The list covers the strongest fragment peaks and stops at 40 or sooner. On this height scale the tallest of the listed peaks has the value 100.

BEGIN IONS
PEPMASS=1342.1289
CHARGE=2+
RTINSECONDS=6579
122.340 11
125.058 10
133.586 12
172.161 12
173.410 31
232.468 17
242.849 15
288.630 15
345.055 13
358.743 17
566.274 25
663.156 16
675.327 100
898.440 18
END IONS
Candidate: AVDFFGAFYMSNTTDVELAGLDGDK (0.60)
Peaks accounted for: 675.327: y(7)

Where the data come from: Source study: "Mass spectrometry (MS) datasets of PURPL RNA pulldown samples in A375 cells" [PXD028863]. Sampled organism(s): Homo sapiens. Recorded for this sample: strain: A375; material: cell lysate; treatment: RNA pulldown bait PURPL RNA; extract: RNA pulldown, in-gel trypsin digest. The peptides result from digestion with trypsin. Instrument used: Orbitrap Fusion. Fragmentation used: HCD.